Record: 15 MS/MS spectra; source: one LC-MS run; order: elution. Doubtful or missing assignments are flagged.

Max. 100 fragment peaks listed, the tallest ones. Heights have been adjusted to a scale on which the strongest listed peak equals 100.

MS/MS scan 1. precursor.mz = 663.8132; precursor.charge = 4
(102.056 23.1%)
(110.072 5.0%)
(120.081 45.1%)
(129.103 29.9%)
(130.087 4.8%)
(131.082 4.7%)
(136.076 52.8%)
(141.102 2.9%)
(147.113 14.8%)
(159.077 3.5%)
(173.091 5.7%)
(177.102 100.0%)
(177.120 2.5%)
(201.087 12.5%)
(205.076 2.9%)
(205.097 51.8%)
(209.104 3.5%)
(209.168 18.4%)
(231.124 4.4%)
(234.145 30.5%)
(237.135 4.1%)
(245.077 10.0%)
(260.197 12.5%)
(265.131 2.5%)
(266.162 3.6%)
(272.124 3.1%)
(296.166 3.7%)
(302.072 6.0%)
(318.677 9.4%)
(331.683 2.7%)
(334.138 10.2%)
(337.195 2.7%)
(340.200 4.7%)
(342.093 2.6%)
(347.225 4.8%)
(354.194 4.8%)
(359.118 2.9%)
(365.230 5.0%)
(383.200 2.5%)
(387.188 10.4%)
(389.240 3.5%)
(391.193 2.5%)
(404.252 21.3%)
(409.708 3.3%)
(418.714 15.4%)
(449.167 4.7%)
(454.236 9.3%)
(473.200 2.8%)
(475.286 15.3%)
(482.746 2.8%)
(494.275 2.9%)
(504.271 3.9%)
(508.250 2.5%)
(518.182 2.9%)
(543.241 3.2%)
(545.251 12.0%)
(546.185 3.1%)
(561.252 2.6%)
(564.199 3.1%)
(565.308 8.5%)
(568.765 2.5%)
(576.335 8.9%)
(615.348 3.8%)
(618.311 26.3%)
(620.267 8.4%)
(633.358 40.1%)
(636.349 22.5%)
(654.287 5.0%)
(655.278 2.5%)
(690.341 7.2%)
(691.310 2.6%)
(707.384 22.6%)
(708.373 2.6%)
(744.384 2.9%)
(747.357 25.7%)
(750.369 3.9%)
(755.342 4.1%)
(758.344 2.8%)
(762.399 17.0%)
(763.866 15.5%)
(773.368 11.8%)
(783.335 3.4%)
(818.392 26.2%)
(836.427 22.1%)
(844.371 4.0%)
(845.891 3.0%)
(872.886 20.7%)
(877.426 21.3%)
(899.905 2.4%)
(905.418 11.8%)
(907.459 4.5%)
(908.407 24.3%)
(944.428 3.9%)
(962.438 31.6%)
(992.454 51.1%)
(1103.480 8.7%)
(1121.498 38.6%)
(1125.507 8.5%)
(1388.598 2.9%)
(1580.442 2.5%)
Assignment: KHVEAAAEAGGDKDFYGSAENDELK with an M+1 precursor
Confidence: high
PTMs: none; Elemental formula: C113H171N31O43; Bonds covered: 21 of 24; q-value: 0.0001; Measured neutral mass: 2651.224 Da (M+1 peak); Order not shown by the fragments: K1-H2, G11-D12, K13-D14
Assigned peaks: 102.06 (immonium E), 110.07 (immonium H), 120.08 (immonium F), 129.10 (y1-H2O), 130.09 (y1-NH3), 131.08 (int SA-CO), 136.08 (immonium Y), 147.11 (y1), 159.08 (int SA), 173.09 (int EA-CO), 201.09 (int EA), 237.14 (int HV), 245.08 (int DE), 260.20 (y2), 266.16 (b2), 272.12 (int EAA), 318.68 (b6^2), 347.23 (b3-H2O), 354.19 (b7^2), 359.12 (int END), 365.23 (b3), 389.24 (y3), 409.71 (b8-H2O^2), 418.71 (b8^2), 454.24 (b9^2), 482.75 (b10^2), 494.28 (b4), 504.27 (y4), 565.31 (b5), 568.77 (b12^2), 618.31 (y5), 636.35 (b6), 690.34 (b14^2), 707.38 (b7), 747.36 (y6), 755.34 (b15-NH3^2), 758.34 (y13^2), 763.87 (b15^2), 818.39 (y7), 836.43 (b8), 844.37 (y15^2), 872.89 (y16^2), 899.91 (y17-NH3^2), 905.42 (y8), 907.46 (b9), 908.41 (y17^2), 944.43 (y9-H2O), 962.44 (y9), 1125.51 (y10)

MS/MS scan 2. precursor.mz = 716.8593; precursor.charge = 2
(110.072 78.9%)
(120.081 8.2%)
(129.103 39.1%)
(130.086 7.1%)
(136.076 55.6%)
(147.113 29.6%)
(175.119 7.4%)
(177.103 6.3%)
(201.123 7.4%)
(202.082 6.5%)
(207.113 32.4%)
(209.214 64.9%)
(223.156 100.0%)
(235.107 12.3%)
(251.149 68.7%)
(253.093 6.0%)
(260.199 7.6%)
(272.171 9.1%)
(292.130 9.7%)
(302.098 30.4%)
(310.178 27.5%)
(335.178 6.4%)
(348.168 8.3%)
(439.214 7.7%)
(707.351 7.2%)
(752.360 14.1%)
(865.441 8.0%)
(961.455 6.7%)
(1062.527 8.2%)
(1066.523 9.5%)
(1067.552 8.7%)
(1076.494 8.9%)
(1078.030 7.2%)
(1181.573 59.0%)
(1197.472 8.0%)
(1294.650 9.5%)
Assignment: HIDTGDLIQEYK with an M+1 precursor
Confidence: high
PTMs: none; Elemental formula: C63H98N16O22; Bonds covered: 8 of 11; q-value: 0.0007; Measured neutral mass: 1431.704 Da (M+1 peak); Order not shown by the fragments: T4-L7
Assigned peaks: 110.07 (immonium H), 129.10 (y1-H2O), 130.09 (y1-NH3), 136.08 (immonium Y), 147.11 (y1), 223.16 (a2), 251.15 (b2), 310.18 (y2), 348.17 (b3-H2O), 439.21 (y3), 707.35 (precursor-H2O^2), 752.36 (b7), 865.44 (b8), 1066.52 (y9), 1181.57 (y10), 1294.65 (y11)

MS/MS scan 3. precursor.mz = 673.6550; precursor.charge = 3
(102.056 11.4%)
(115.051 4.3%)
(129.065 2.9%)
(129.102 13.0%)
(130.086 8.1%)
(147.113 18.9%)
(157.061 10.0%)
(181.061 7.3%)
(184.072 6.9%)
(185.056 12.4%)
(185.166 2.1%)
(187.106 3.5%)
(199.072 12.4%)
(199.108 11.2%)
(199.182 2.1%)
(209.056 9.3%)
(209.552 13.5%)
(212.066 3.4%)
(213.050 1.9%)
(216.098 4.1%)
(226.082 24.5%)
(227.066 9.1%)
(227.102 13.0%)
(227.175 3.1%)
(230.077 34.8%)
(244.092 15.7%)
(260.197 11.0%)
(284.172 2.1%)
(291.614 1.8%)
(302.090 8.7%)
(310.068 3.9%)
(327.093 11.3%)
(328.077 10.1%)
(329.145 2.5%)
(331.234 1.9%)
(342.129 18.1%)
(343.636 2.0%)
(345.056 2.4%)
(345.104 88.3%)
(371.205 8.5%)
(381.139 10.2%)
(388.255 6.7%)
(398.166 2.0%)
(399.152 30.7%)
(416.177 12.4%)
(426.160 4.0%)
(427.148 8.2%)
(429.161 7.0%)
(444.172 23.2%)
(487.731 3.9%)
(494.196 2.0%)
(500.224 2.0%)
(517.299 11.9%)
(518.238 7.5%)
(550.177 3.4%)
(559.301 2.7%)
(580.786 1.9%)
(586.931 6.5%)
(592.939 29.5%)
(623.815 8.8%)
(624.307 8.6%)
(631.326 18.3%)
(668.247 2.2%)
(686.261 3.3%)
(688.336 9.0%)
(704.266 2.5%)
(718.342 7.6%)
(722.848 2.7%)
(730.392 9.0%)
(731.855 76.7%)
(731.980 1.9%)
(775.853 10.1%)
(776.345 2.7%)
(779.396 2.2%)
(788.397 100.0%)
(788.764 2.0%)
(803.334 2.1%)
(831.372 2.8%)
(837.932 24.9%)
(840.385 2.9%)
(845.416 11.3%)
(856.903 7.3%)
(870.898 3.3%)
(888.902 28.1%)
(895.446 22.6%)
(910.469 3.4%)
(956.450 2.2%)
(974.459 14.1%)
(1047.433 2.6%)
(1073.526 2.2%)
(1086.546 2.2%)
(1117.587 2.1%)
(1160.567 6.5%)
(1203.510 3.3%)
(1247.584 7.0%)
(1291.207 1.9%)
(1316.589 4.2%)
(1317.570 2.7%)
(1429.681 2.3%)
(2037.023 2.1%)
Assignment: NN(deam)DVISEEVTERDEGALK
Confidence: medium
Other possibilities: N(deam)NDVISEEVTERDEGALK [very low]
Positional isomers that this scan does not fully resolve.
Measured neutral mass: 2017.943 Da
Assigned peaks, taking the likeliest candidate: 102.06 (immonium E), 129.07 (int GA), 129.10 (y1-H2O), 130.09 (y1-NH3), 147.11 (y1), 212.07 (b2-H2O), 213.05 (b2-NH3), 230.08 (b2), 260.20 (y2), 327.09 (b3-H2O), 328.08 (b3-NH3), 331.23 (y3), 345.10 (b3), 388.26 (y4), 416.18 (a4), 426.16 (b4-H2O), 427.15 (b4-NH3), 444.17 (b4), 517.30 (y5), 559.30 (y10^2), 623.82 (y11^2), 688.34 (y12^2), 722.85 (y13-H2O^2), 731.86 (y13^2), 779.40 (y14-H2O^2), 788.40 (y14^2), 837.93 (y15^2), 895.45 (y16^2), 1117.59 (y10)

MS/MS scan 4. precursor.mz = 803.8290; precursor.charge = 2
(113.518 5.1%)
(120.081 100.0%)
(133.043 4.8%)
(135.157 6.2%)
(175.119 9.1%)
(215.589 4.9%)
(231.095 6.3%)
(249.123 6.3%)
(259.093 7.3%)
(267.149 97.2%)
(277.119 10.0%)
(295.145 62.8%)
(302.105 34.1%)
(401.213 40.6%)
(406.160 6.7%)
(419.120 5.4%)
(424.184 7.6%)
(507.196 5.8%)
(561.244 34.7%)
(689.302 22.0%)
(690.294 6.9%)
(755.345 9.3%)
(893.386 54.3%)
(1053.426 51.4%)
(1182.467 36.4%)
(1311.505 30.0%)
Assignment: FFEEC(cam)GFQC(cam)PER with an M+1 precursor
Confidence: high
PTMs: carbamidomethylation on C5 and carbamidomethylation on C9; Elemental formula: C70H96N18O22S2; Bonds covered: 8 of 11; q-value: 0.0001; Measured neutral mass: 1605.643 Da (M+1 peak); Order not shown by the fragments: G6-F7, P10-E11
Assigned peaks: 120.08 (immonium F), 133.04 (immonium C(cam)), 175.12 (y1), 231.10 (int EE-CO), 249.12 (int FE-CO), 259.09 (int EE), 267.15 (a2), 277.12 (int FE), 295.15 (b2), 401.21 (y3), 406.16 (int FEE), 419.12 (int EEC(cam)), 424.18 (b3), 561.24 (y4), 689.30 (y5), 893.39 (y7), 1053.43 (y8), 1182.47 (y9), 1311.51 (y10)

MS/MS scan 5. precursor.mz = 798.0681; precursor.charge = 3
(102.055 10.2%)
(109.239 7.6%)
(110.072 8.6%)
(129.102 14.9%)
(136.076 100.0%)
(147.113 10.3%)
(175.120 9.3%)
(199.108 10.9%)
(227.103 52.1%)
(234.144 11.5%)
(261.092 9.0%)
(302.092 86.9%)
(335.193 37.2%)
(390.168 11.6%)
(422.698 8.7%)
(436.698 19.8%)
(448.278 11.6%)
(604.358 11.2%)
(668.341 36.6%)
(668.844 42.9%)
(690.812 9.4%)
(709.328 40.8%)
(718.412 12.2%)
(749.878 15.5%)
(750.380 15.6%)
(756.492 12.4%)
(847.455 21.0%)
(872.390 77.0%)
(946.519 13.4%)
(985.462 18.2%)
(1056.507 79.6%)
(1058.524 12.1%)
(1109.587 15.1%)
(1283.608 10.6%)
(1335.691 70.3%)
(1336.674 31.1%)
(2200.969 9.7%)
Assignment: HVEGTQGYLAPEYVENGVITSK with an M+1 precursor
Confidence: high
PTMs: none; Elemental formula: C106H163N27O36; Bonds covered: 13 of 21; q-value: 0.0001; Measured neutral mass: 2391.182 Da (M+1 peak); Order not shown by the fragments: H1-G7, P11-E12, G17-V18
Assigned peaks: 102.06 (immonium E), 110.07 (immonium H), 129.10 (y1-H2O), 136.08 (immonium Y), 147.11 (y1), 199.11 (int PE-CO), 227.10 (int PE), 234.14 (y2), 335.19 (y3), 390.17 (int PEY), 436.70 (b8^2), 448.28 (y4), 604.36 (y6), 668.34 (y12^2), 668.84 (y12^2 13C), 709.33 (b7), 718.41 (y7), 847.46 (y8), 872.39 (b8), 946.52 (y9), 985.46 (b9), 1056.51 (b10), 1109.59 (y10), 1335.69 (y12)

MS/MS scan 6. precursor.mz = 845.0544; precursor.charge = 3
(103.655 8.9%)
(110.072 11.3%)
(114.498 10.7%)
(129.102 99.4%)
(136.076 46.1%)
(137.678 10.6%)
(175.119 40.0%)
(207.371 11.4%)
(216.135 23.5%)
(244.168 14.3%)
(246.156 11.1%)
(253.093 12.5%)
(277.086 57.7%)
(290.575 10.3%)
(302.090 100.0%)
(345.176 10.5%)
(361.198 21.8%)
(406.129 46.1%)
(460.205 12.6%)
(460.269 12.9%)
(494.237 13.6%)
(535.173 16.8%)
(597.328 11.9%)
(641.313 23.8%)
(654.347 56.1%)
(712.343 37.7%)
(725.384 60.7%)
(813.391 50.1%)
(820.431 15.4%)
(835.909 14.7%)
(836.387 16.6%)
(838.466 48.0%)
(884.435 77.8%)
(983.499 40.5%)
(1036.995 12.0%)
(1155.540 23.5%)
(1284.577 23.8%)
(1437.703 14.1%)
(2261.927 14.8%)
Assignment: SKEDGNTVSYSSYEM(ox)LAGHVWR with an M+1 precursor
Confidence: fairly high
PTMs: oxidation on M15; Elemental formula: C109H162N30O38S; Bonds covered: 10 of 21; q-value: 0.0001; Measured neutral mass: 2532.141 Da (M+1 peak); Order not shown by the fragments: S1-K2, G5-M15
Assigned peaks: 110.07 (immonium H), 136.08 (immonium Y), 175.12 (y1), 216.14 (b2), 345.18 (b3), 361.20 (y2), 460.21 (b4), 460.27 (y3), 597.33 (y4), 654.35 (y5), 725.38 (y6), 838.47 (y7)

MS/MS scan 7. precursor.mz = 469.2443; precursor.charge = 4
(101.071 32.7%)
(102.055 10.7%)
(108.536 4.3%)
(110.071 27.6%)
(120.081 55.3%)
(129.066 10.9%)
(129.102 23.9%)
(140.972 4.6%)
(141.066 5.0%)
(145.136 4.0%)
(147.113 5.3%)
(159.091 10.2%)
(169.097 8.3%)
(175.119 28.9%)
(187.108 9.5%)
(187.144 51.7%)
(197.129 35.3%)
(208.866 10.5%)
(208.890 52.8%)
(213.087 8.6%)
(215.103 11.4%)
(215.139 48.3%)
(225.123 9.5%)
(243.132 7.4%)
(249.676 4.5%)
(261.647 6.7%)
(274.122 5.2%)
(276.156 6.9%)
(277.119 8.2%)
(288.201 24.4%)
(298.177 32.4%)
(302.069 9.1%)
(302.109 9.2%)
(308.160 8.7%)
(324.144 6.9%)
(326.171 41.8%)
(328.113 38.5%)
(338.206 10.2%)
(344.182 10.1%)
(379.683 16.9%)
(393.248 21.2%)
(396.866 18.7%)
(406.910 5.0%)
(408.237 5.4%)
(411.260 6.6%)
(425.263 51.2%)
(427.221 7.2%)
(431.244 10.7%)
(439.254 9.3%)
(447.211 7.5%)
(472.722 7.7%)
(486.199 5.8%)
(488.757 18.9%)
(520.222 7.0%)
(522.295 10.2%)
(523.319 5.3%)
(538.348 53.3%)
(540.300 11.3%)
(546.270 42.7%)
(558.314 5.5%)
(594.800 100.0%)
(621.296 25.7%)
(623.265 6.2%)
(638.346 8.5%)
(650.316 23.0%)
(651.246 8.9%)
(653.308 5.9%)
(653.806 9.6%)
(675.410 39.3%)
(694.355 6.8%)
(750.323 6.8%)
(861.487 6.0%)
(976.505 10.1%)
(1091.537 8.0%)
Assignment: ELTITQPDDWHLHLR
Confidence: high
PTMs: none; Elemental formula: C84H128N24O25; Mass error: -0.1 ppm; Bonds covered: 12 of 14; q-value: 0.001; Measured neutral mass: 1872.948 Da; Order not shown by the fragments: E1-L2, I4-T5
Assigned peaks: 101.07 (immonium Q), 102.06 (a1), 110.07 (immonium H), 159.09 (immonium W), 175.12 (y1), 213.09 (int PD), 215.14 (a2), 225.12 (b2-H2O), 243.13 (b2), 288.20 (y2), 324.14 (int WH), 326.17 (y7^3), 328.11 (int PDD), 338.21 (y5^2), 344.18 (b3), 396.87 (y9^3), 408.24 (y3-NH3), 425.26 (y3), 431.24 (y6^2), 439.25 (b4-H2O), 488.76 (y7^2), 538.35 (y4), 540.30 (b5-H2O), 546.27 (y8^2), 558.31 (b5), 594.80 (y9^2), 650.32 (y10-NH3^2), 675.41 (y5), 861.49 (y6), 976.51 (y7), 1091.54 (y8)

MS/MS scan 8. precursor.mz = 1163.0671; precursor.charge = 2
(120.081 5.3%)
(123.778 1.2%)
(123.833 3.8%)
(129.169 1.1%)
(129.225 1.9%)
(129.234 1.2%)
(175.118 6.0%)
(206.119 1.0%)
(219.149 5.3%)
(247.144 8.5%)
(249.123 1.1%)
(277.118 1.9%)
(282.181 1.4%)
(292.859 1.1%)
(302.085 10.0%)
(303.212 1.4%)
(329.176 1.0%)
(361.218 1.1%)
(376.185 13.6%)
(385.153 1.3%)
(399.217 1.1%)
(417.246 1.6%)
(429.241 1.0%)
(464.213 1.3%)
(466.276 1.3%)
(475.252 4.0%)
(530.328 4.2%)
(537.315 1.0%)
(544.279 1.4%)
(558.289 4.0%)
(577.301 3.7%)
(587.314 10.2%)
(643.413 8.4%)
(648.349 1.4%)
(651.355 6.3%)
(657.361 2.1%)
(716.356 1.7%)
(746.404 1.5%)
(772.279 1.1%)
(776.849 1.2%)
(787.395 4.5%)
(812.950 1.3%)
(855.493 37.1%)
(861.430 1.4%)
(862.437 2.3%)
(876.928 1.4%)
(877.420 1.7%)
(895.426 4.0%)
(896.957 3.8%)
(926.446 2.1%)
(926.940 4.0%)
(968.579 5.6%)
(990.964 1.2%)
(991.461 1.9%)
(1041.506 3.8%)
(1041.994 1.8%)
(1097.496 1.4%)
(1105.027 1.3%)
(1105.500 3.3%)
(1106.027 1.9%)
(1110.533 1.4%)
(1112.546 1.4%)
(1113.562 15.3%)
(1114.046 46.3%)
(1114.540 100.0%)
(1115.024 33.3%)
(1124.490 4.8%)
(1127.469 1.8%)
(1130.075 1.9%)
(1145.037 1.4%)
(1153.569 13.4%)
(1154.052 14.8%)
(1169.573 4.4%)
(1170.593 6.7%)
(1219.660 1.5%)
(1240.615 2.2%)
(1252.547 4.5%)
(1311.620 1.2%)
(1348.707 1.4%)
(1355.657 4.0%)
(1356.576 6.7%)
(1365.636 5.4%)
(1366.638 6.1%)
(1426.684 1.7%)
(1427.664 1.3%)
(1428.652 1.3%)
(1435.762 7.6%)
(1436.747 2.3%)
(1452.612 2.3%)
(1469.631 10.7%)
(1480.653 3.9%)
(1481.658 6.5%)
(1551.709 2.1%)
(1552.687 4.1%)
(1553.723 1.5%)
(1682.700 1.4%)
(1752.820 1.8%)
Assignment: ELC(cam)EGNSVSENHIPDILLER with an M+1 precursor
Confidence: high
PTMs: carbamidomethylation on C3; Elemental formula: C97H158N28O36S; Bonds covered: 11 of 19; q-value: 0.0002; Measured neutral mass: 2324.120 Da (M+1 peak); Order not shown by the fragments: E1-L2, C3-E4, G5-V8, N11-H12, P14-D15, L18-E19
Assigned peaks: 175.12 (y1), 385.15 (b3-H2O), 417.25 (y3), 530.33 (y4), 643.41 (y5), 772.28 (b7-H2O), 855.49 (y7), 896.96 (y16^2), 968.58 (y8), 1041.51 (y18^2), 1153.57 (precursor-H2O^2), 1154.05 (precursor-NH3^2), 1219.66 (y10), 1348.71 (y11), 1435.76 (y12), 1452.61 (b13-NH3), 1469.63 (b13)

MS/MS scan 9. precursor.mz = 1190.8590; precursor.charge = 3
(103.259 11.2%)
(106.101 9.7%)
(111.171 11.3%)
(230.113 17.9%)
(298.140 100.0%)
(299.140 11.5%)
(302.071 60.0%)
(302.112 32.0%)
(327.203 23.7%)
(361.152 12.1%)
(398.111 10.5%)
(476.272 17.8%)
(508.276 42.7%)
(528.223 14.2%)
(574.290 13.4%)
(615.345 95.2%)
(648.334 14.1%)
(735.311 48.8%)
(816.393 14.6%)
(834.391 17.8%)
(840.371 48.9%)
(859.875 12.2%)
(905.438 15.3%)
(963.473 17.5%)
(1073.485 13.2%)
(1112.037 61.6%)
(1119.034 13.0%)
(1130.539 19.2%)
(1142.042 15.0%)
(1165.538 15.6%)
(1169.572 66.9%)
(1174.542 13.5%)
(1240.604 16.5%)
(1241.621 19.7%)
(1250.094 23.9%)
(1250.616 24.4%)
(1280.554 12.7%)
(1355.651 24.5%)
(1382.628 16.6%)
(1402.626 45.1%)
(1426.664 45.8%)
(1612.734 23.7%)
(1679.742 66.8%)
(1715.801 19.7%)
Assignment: FHDQPYC(cam)NNLLTQMQPSNTDSMLVEENSEK with an M+1 precursor
Confidence: low
Measured neutral mass: 3569.555 Da (M+1 peak)
Assigned peaks: 230.11 (y4-H2O^2), 361.15 (int TQM), 528.22 (b4), 735.31 (y6), 834.39 (y7), 840.37 (y15^2), 1165.54 (y10), 1280.55 (y11), 1382.63 (y24-H2O^2), 1402.63 (b11), 1679.74 (y15)

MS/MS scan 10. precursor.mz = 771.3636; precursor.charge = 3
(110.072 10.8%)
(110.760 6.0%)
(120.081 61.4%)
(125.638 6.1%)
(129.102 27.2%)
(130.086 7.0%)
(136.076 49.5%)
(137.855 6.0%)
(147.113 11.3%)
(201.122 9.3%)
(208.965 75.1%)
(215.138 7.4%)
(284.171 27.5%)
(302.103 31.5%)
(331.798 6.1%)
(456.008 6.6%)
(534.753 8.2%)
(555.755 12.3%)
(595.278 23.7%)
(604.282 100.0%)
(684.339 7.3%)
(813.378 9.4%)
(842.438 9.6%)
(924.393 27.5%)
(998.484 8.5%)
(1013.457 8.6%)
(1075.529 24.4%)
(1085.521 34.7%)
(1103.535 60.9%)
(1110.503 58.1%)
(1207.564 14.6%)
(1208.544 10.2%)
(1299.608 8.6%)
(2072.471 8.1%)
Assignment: FRFPFFSSSPPAEESPTDHK with an M+2 precursor
Confidence: fairly high
PTMs: none; Elemental formula: C107H148N26O32; Bonds covered: 8 of 19; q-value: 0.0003; Measured neutral mass: 2311.069 Da (M+2 peak); Order not shown by the fragments: F1-F6, A12-E13, S15-D18
Assigned peaks: 110.07 (immonium H), 120.08 (immonium F), 129.10 (y1-H2O), 130.09 (y1-NH3), 147.11 (y1), 284.17 (y2), 555.76 (y10^2), 595.28 (y11-H2O^2), 604.28 (y11^2), 684.34 (y6), 813.38 (y7), 842.44 (b6), 924.39 (y8-H2O), 998.48 (b8-H2O), 1013.46 (y9), 1085.52 (b9-H2O), 1103.54 (b9), 1110.50 (y10), 1207.56 (y11)

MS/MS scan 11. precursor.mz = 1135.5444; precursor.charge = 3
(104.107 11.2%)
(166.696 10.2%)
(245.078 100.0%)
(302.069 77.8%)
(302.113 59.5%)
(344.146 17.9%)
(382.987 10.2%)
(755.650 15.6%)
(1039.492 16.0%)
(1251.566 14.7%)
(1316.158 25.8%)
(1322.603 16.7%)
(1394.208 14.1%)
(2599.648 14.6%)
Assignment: DEVEGSGVSSLYQRPYTLVADSENGVSESSLK with an M+2 precursor
Confidence: low
Other possibilities: DEVEGSGVSSLYQ(deam)RPYTLVADSENGVSESSLK with an M+1 precursor [very low]
Either deamidation, or the instrument picked a heavier isotope.
Measured neutral mass: 3403.611 Da (M+2 peak)
Assigned peaks, taking the likeliest candidate: 245.08 (b2), 344.15 (b3), 1251.57 (y12), 1322.60 (y13)

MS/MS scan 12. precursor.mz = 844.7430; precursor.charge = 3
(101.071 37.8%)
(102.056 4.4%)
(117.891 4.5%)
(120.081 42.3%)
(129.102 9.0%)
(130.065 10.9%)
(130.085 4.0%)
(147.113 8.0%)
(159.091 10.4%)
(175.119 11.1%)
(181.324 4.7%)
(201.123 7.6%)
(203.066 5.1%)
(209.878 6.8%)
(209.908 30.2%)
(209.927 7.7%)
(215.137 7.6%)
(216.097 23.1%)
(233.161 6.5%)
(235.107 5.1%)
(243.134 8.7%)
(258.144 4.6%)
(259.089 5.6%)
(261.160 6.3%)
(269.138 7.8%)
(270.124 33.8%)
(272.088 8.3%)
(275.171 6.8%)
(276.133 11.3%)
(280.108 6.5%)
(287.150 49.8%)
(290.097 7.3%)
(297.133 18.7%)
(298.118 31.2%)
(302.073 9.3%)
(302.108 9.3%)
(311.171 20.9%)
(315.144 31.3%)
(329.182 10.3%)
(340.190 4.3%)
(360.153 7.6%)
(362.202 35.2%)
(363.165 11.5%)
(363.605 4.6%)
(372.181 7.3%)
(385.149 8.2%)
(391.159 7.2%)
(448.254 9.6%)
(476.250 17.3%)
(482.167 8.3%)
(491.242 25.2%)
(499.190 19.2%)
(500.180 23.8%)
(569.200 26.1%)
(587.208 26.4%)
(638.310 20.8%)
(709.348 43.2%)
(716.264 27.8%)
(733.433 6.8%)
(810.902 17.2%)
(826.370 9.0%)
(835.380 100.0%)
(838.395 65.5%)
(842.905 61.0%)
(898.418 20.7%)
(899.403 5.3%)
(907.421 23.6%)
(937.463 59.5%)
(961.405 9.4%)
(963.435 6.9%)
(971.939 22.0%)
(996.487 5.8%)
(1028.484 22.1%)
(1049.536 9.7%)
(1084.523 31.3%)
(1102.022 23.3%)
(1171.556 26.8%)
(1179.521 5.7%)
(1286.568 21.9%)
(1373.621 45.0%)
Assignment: LSQFLEEPFDEFSNDKVM(ox)AIR with an M+1 precursor
Confidence: fairly high
PTMs: oxidation on M18; Elemental formula: C113H171N27O37S; Bonds covered: 9 of 20; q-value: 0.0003; Measured neutral mass: 2531.207 Da (M+1 peak); Order not shown by the fragments: L1-S2, P8-F12, S13-D15, K16-I20
Assigned peaks: 101.07 (immonium Q), 102.06 (immonium E), 120.08 (immonium F), 175.12 (y1), 201.12 (b2), 311.17 (b3-H2O), 329.18 (b3), 360.15 (int PFD), 363.17 (int SQF), 448.25 (a4), 476.25 (b4), 733.43 (y6), 810.90 (y14-CH4SO^2), 838.40 (precursor-H2O^3), 842.91 (y14^2), 898.42 (y15-H2O^2), 907.42 (y15^2), 963.44 (y16-NH3^2), 971.94 (y16^2), 996.49 (y17-CH4SO^2), 1028.48 (y17^2), 1049.54 (y9), 1102.02 (y18^2)

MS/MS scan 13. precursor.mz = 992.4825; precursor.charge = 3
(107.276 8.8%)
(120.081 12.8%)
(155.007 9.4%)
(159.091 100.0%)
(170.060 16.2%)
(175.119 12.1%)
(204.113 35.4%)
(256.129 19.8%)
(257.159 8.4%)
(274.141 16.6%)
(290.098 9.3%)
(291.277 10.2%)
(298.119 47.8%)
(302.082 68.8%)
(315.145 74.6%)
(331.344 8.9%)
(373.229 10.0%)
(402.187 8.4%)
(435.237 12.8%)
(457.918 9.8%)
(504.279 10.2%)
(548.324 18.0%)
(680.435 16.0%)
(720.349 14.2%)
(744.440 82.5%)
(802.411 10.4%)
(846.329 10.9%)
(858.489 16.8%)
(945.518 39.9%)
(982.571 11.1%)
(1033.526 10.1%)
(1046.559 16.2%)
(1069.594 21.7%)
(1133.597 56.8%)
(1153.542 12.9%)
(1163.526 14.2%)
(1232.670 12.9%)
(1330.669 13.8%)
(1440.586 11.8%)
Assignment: WQSDVDDPHTFVDLSVSTSNPVLLM(ox)R with an M+1 precursor
Confidence: fairly high
PTMs: oxidation on M25; Elemental formula: C130H200N34O44S; Bonds covered: 11 of 25; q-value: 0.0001; Measured neutral mass: 2974.426 Da (M+1 peak); Order not shown by the fragments: W1-Q2, S3-D7, P8-S15, P21-V22, L24-M25
Assigned peaks: 120.08 (immonium F), 159.09 (immonium W), 175.12 (y1), 256.13 (int SVS-H2O), 274.14 (int SVS), 298.12 (b2-NH3), 315.15 (b2), 435.24 (y3), 548.32 (y4), 744.44 (y6), 846.33 (b7), 858.49 (y7), 945.52 (y8), 982.57 (y9-CH4SO), 1046.56 (y9), 1069.59 (y10-CH4SO), 1133.60 (y10), 1232.67 (y11), 1330.67 (y24^2)

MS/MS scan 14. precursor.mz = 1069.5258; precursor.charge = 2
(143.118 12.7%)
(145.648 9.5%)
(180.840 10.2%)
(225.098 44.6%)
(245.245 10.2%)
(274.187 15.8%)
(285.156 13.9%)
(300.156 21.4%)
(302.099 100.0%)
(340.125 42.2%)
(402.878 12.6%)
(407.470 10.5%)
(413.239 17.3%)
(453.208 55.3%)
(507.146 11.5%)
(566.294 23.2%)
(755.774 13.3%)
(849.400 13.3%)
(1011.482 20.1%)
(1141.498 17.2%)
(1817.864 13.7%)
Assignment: SHDLIDSVIDSVHSM(ox)AALNP with an M+1 precursor
Confidence: medium
Measured neutral mass: 2137.037 Da (M+1 peak)
Assigned peaks: 225.10 (b2), 340.13 (b3), 453.21 (b4), 566.29 (b5), 1011.48 (b19^2)

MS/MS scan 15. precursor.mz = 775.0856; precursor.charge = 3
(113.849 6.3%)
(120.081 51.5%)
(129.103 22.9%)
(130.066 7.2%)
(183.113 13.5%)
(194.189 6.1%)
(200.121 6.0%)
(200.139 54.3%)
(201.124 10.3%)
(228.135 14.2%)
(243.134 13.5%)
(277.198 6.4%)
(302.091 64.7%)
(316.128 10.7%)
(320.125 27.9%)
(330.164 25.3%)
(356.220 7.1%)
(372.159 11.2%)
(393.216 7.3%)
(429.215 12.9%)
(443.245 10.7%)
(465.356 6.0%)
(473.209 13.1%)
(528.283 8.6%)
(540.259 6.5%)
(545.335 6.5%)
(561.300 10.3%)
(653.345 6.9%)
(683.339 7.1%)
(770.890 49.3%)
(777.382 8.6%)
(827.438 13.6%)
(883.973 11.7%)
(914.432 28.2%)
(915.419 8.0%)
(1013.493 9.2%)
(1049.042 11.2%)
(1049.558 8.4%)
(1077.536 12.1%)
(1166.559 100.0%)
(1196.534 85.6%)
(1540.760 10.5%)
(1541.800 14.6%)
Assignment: QVSLELLPW(diox)LVVHTDGTVER
Confidence: very low
Measured neutral mass: 2322.235 Da
Assigned peaks: 200.14 (a2), 228.14 (b2), 330.16 (int SLE), 356.22 (int LEL), 429.22 (int LPW(diox)), 528.28 (int PW(diox)LV), 540.26 (b5-NH3), 561.30 (y5), 653.35 (b6-NH3), 770.89 (y13^2), 777.38 (y7), 827.44 (y14^2), 883.97 (y15^2), 914.43 (y8), 1013.49 (y9), 1540.76 (y13)

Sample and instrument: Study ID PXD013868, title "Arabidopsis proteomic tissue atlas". The sample was sourced from Arabidopsis thaliana. The protease here was trypsin. Tandem mass spectra were obtained on Q Exactive HF by means of HCD fragmentation.